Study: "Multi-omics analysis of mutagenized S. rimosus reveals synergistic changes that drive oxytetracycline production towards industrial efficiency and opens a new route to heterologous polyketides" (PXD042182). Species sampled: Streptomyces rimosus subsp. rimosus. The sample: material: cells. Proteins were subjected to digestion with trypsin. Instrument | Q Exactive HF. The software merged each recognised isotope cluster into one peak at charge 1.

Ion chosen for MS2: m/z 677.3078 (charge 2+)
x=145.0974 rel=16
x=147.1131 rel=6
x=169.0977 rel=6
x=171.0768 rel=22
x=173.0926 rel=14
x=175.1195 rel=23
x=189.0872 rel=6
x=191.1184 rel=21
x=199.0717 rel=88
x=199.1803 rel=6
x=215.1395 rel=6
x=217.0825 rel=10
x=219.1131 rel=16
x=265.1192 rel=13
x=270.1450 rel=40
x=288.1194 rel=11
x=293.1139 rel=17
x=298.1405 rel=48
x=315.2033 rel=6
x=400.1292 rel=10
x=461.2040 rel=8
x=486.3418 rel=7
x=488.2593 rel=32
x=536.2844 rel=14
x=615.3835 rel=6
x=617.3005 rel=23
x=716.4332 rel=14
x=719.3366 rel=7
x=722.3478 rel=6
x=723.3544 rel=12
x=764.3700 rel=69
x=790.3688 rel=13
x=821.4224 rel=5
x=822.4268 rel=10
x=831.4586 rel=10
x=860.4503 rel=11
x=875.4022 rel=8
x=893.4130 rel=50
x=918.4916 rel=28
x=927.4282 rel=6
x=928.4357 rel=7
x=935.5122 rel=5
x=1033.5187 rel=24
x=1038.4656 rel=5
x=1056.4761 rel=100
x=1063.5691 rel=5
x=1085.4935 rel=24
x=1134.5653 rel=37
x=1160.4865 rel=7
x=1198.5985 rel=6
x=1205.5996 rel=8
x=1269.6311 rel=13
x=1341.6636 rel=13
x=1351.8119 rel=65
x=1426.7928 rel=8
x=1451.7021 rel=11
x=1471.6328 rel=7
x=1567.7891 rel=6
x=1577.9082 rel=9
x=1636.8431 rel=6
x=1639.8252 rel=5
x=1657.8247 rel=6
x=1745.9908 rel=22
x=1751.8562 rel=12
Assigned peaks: 171.0768 [a2]; 175.1195 [y1]; 199.0717 [b2]; 265.1192 [internal YE-28]; 270.1450 [a3]; 293.1139 [internal YE]; 298.1405 [b3]; 461.2040 [b4]; 488.2593 [y4]; 617.3005 [y5]; 764.3700 [y6]; 875.4022 [y7-18]; 893.4130 [y7]; 1038.4656 [y8-18]; 1056.4761 [y8]
Interpretation: (+26.02)-DGVYEFEGQQR
Confidence: 85%
Mods: an acetaldehyde adduct on the N-terminus | Intensity explained: 48% | Bond coverage: 7 of 10 | Protein match: Enolase (eno2, A0ABY3Z4Z2) | Observed mass: 1352.601 Da